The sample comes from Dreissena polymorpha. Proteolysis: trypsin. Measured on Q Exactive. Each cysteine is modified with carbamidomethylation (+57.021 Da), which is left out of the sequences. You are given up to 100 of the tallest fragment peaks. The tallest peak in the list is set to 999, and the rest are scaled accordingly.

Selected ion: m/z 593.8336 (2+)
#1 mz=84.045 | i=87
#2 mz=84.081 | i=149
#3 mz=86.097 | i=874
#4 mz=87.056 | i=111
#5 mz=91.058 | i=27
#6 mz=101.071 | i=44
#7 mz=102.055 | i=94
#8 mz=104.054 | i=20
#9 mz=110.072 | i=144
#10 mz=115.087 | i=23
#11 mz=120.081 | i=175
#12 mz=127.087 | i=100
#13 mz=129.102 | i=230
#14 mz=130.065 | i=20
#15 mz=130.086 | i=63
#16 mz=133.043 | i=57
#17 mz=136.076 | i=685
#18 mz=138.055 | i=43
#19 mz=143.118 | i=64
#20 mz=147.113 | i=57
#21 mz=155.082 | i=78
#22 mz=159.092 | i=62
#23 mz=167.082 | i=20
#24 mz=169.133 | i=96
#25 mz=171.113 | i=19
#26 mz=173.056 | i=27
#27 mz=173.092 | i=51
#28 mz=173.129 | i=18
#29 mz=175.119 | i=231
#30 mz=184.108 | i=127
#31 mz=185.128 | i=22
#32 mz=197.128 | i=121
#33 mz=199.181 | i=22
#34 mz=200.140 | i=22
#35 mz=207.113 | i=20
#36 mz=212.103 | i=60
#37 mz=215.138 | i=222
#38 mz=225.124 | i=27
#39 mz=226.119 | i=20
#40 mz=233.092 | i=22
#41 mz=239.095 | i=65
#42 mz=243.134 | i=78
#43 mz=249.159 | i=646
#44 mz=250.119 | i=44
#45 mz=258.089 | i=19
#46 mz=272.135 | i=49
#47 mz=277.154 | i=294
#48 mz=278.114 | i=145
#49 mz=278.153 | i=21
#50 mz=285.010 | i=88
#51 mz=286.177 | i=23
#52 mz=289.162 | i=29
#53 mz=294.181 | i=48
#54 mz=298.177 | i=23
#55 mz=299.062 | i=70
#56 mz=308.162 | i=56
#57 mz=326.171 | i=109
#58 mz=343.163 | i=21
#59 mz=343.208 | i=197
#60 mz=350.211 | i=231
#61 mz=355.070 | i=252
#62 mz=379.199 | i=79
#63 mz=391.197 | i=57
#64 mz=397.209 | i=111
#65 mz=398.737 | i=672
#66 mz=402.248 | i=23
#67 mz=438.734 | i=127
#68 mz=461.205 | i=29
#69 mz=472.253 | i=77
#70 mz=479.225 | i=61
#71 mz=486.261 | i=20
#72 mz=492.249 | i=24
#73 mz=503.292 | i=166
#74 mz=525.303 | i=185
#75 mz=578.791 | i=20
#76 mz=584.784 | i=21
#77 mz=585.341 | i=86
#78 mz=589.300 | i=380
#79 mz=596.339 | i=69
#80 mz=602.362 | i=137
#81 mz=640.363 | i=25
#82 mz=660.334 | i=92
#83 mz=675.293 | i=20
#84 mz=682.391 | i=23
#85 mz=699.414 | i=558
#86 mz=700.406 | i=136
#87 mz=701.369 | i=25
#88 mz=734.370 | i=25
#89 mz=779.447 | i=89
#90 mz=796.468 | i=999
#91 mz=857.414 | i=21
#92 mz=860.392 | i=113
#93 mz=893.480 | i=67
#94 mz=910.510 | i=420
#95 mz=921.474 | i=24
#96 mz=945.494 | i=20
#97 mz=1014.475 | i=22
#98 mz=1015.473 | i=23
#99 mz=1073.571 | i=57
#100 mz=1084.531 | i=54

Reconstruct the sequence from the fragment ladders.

Precursor: m/z 593.8336; charge: 2+; neutral mass: 1185.653 Da.

From the C-terminus, the y series, with water plus one proton (19.018) as its origin:
y1 175.119: +156.101 = R
y2 289.162: +114.043 = N
y3 402.248: +113.086 = L/I
y4 503.292: +101.044 = T
y5 602.362: +99.070 = V
y6 699.414: +97.052 = P
y7 796.468: +97.054 = P
y8 910.510: +114.042 = N
y9 1073.571: +163.061 = Y
Remaining mass between the last y ion and MH+: 113.09 = L/I

Reading the b ions from the N-terminus, with a proton (1.007) as the start:
b2 277.154: +276.147 = a gap, perhaps L/I + Y
b3 391.197: +114.043 = N

Calculated mass 1185.651 Da; matched peptide IYNPPVTLNR. The masses do not tell L from I, so that choice is not read from the ladders.

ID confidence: 99%
Interpreted peaks:
796.468 y(7)
86.097 Imm-L/I
136.076 Imm-Y
398.737 y(7)++
249.159 a(2)
699.414 y(6)
910.510 y(8)
277.154 b(2)
175.119 y(1)
350.211 y(6)++
215.138 int(TL)
525.303 int(PVTLN)
503.292 y(4)
278.114 int(YN)
602.362 y(5)
184.108 int(NP-CO)
197.128 int(PV)
87.056 Imm-N
169.133 int(PV-CO)
779.447 y(7)-NH3
585.341 y(5)-NH3
893.480 y(8)-NH3
212.103 int(NP)
391.197 b(3)
1073.571 y(9)
272.135 y(2)-NH3
294.181 int(PPV)
250.119 int(YN-CO)
289.162 y(2)
682.391 y(6)-NH3
298.177 int(PVT)
402.248 y(3)